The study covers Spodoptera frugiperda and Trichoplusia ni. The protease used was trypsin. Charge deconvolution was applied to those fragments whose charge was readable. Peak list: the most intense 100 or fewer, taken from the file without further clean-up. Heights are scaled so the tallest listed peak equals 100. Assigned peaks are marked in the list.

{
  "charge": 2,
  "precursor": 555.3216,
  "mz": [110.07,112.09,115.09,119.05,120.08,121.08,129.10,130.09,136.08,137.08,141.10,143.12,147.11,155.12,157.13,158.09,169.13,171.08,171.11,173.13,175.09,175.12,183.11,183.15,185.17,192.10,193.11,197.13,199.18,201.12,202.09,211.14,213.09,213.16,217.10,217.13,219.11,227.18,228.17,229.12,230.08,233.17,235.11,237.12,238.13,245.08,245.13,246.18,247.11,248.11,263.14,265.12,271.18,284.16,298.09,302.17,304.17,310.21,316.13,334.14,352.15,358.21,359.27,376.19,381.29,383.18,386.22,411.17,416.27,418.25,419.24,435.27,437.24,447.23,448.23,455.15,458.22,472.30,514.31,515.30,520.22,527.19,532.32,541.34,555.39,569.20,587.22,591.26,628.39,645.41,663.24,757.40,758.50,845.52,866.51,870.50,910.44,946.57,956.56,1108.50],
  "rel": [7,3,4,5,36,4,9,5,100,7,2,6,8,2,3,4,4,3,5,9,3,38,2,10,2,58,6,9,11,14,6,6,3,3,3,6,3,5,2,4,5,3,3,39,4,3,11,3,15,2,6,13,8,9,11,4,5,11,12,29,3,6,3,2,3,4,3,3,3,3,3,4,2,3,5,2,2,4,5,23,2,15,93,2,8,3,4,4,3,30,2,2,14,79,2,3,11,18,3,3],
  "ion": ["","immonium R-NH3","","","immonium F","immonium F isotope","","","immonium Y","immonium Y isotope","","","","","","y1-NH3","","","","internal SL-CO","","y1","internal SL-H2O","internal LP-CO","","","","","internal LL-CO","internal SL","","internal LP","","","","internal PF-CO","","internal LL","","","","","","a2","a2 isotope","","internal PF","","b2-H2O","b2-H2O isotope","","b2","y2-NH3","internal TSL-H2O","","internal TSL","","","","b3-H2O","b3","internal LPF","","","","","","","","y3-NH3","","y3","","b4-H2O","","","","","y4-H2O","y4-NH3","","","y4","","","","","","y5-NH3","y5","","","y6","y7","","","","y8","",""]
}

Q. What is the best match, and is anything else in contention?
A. YTSLLPFLR (99%)

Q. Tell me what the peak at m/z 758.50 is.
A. The identity of the m/z 758.50 peak is y6: the last 6 residues (LLPFLR), charge 1+.

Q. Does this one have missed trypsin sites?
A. Zero.

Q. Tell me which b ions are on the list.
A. b2 and b3.